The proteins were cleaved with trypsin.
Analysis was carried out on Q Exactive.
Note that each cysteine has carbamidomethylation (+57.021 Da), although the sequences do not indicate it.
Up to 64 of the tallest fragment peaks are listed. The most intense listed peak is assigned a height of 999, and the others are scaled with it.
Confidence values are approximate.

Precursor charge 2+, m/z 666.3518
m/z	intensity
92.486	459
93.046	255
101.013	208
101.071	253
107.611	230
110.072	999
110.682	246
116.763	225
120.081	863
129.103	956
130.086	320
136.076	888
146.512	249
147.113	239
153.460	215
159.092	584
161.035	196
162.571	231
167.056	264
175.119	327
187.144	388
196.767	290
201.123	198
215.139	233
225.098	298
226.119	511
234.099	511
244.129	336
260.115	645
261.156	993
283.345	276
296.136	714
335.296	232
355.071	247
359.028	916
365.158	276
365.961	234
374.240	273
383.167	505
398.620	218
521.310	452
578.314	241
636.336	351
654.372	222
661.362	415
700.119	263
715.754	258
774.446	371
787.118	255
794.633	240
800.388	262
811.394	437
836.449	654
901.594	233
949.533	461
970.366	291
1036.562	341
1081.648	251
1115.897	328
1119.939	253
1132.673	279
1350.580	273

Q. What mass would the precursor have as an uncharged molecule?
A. In daltons, 1330.689, from (m/z − 1.00728) × 2.

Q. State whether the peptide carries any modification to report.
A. No modifications to list.

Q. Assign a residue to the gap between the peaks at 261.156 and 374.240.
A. The spacing of 113.084 matches leucine or isoleucine (L/I), whose residue mass is 113.084.

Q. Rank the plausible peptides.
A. GTHSISLDFINK (confidence 99%)

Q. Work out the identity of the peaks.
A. 110.072: imm. H, 120.081: imm. F, 129.103: y1-H2O, 130.086: y1-NH3, 147.113: y1, 244.129: y2-NH3, 261.156: y2, 296.136: b3, 365.158: b4-H2O, 374.240: y3, 383.167: b4, 521.310: y4, 578.314: y10-H2O^2+, 636.336: y5, 811.394: b8, 836.449: y7, 949.533: y8, 1036.562: y9

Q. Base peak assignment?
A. The signal at m/z 110.072 is annotated imm. H: the immonium ion of histidine.

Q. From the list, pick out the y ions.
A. y1, y2, y3, y4, y5, y7, y8 and y9.

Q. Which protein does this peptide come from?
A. Vitellogenin domain-containing protein (apobb.1, A0A8C4GX89), residues 1063 to 1074 (not unique: other genes encoding it, 1).

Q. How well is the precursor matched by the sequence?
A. Calc. m/z 666.3513, error +0.7 ppm.